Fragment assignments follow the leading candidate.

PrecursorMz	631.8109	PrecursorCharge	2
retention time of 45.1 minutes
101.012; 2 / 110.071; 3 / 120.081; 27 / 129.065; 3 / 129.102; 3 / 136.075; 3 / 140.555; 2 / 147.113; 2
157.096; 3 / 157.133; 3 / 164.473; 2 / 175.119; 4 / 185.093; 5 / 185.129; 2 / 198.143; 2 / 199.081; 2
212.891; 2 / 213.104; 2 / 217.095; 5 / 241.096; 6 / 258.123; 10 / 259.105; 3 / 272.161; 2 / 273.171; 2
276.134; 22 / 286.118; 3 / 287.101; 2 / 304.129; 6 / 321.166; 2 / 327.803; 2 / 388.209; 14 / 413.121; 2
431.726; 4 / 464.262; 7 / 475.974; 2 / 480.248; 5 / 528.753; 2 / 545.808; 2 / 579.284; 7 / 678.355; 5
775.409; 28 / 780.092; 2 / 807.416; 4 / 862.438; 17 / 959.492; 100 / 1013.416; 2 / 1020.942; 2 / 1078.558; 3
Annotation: 175.119 [y1]; 464.262 [y4]; 579.284 [y5]; 678.355 [y6]; 775.409 [y7]; 388.209 [y7++]; 862.438 [y8]; 431.726 [y8++]; 959.492 [y9]; 480.248 [y9++]; 304.129 [b2]; 286.118 [b2-H2O]; 287.101 [b2-NH3]; 129.065 [a1]; 276.134 [a2]; 157.096 [internal PS-CO]; 185.093 [internal PS]; 120.081 [imm F]
Shortlist: {"(+42.01)-NFPSPVDAAFR": "almost certain"}
Mods: acetylation on the N-terminus
Explained intensity: 77%
Cleavages seen: 7 of 10
Source protein: Hemopexin (HPX, P02790)

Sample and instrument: The sample was obtained from Homo sapiens. The digestion used trypsin. These are HCD spectra.